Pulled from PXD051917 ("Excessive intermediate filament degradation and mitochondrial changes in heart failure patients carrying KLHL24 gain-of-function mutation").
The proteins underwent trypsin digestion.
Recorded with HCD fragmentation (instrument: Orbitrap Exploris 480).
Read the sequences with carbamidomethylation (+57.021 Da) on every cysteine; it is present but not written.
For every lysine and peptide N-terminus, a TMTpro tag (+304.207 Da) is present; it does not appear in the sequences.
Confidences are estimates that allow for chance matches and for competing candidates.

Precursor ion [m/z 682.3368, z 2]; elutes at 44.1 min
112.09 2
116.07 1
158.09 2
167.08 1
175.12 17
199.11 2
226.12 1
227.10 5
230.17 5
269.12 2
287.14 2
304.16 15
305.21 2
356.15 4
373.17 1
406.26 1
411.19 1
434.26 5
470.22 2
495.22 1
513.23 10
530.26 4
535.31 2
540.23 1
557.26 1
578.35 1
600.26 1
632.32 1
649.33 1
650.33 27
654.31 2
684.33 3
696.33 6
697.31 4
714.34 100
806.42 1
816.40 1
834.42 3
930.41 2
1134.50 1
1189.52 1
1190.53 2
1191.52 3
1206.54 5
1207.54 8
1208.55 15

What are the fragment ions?
714.34 (y6); 650.33 (b3); 175.12 (y1); 304.16 (y2); 513.23 (y4-NH3); 696.33 (y6-H2O); 434.26 (b1); 227.10 (internal-PE); 697.31 (y6-NH3); 530.26 (y4); 356.15 (internal-PEE); 834.42 (b5); 287.14 (y2-NH3); 535.31 (b2); 158.09 (y1-NH3); 930.41 (y8); 112.09 (R-NH3 immonium); 199.11 (internal-PE-CO); 305.21 (cleaved tag); 540.23 (internal-PSPEE); 816.40 (b5-H2O); 406.26 (a1); 806.42 (a5); 600.26 (y5-NH3); 411.19 (internal-PSPE); 632.32 (b3-H2O)

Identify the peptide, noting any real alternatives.
ETDPSPEER (0.99)

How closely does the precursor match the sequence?
The theoretical m/z is 682.3367, which gives an error of +0.2 ppm.

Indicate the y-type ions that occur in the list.
y1, y2, y4, y6 and y8.